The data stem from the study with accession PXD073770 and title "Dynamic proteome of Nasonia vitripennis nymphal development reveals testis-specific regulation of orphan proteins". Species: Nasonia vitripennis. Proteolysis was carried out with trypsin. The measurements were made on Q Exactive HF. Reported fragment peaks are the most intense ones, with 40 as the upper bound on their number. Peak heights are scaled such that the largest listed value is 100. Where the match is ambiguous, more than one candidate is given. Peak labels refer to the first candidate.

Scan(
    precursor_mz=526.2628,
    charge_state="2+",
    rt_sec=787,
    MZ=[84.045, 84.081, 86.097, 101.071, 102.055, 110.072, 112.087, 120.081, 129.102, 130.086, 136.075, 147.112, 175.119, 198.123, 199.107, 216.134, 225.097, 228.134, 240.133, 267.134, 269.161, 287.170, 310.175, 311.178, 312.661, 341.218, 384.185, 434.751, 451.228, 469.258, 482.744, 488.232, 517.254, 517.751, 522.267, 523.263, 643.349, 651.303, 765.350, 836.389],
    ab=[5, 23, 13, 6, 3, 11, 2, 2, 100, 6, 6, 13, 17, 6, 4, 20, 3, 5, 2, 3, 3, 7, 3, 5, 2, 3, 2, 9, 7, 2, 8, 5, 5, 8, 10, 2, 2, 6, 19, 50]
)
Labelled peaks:
- 175.12: y1 +R
- 451.23: y3 +FE
- 522.27: y4 +A
- 651.30: y5 +E
- 765.35: y6 +N
- 836.39: y7 +A
- 482.74: y8++ +K
- 216.13: b2 +SK
- 287.17: b3 +A
- 198.12: b2-H2O
- 199.11: b2-NH3
- 269.16: b3-H2O
- 384.19: b4-NH3
- 517.25: prec-H2O++
- 517.75: prec-NH3++
- 84.05: Imm-E-H2O
- 84.08: Imm-K-NH3
- 102.06: Imm-E
- 112.09: Imm-R-NH3
- 120.08: Imm-F
Assignment: SKANEAFER 99%
Modified residues: none | Elemental formula: C44H70N14O16 | Monoisotopic mass: 1050.5094 Da | Matched intensity: 51% | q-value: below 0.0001